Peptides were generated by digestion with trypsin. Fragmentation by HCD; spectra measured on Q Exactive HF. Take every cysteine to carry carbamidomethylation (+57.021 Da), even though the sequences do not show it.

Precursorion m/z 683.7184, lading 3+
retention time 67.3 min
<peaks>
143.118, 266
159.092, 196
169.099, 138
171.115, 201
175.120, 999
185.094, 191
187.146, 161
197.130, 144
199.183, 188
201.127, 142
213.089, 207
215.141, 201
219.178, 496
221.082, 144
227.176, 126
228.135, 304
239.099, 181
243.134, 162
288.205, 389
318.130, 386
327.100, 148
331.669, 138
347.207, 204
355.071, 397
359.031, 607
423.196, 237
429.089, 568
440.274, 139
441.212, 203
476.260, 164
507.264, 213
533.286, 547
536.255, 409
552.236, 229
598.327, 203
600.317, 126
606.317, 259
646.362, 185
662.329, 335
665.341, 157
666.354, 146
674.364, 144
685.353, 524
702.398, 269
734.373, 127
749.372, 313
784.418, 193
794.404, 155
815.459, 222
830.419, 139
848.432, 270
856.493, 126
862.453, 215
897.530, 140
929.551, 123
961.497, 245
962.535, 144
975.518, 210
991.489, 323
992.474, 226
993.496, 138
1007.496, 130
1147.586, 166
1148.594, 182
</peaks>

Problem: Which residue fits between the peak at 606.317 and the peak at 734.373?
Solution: The spacing comes out at 128.056. That corresponds to glutamine (Q), residue mass 128.059.

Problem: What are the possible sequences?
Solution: (-17.03)-QLGPQVQQIILVSPM(+15.99)GVSR
ID confidence: confident

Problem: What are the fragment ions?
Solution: {"y1": 175.120, "y6": 662.329, "y6(2+)": 331.669, "y7": 749.372, "y8": 848.432, "y9": 961.497, "b5": 507.264, "b6": 606.317, "b7": 734.373, "b8": 862.453, "b9": 975.518, "y8-H2O": 830.419, "a2": 197.130}

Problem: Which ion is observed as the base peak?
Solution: m/z 175.120 represents y1, namely the last residue (R), charge 1+.

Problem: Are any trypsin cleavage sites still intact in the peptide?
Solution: None present.

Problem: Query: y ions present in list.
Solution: y1, y6, y7, y8 and y9.

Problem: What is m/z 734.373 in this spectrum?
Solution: The ion observed at m/z 734.373 is b7. It represents the first 7 residues (QLGPQVQ), charge 1+.